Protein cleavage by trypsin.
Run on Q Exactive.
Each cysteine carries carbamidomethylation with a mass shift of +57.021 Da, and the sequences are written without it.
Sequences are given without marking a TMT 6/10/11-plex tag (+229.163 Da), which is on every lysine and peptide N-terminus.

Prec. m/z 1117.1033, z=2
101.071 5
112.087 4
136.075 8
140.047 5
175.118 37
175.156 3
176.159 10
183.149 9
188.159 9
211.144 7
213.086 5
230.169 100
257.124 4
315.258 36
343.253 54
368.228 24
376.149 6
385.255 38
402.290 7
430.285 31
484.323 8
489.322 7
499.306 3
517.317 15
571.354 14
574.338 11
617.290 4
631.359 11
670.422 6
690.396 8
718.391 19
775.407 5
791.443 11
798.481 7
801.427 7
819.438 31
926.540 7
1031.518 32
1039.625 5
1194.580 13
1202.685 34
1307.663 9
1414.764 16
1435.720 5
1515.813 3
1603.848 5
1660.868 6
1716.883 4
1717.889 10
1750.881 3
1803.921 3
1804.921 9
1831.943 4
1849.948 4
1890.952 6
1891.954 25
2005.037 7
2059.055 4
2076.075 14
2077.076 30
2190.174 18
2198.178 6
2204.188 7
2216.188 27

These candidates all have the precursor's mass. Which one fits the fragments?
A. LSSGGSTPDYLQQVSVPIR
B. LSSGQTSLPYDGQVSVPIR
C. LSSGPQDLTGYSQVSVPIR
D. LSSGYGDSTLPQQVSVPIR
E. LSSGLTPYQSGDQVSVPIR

A, sequence LSSGGSTPDYLQQVSVPIR. Matched b and y ions by option: 25 for A, 15 for B, 15 for C, 17 for D and 15 for E.

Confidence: secure
Explained peaks:
whole tag 230.169
b1 343.253
y3 385.255
y1 175.118
a1 315.258
y10 1202.685
b9 1031.518
b7 819.438
b2 430.285
y3-NH3 368.228
b6 718.391
y12 1414.764
b3 517.317
y5 571.354
b10 1194.580
b4 574.338
a7 791.443
b5 631.359
internal-PI-CO 183.149
b11 1307.663
a6 690.396
y4 484.323
imm Y 136.075
a3 489.322
internal-PI 211.144
y8 926.540
y7 798.481
b7-H2O 801.427
a2 402.290
y6 670.422
y18 1890.952
internal-PDY 376.149
internal-PD 213.086
imm Q 101.071
y9 1039.625
b12 1435.720
imm R-NH3 112.087
internal-PDYLQ 617.290
internal-QQ 257.124
y16 1716.883
b3-H2O 499.306
y13 1515.813
y17 1803.921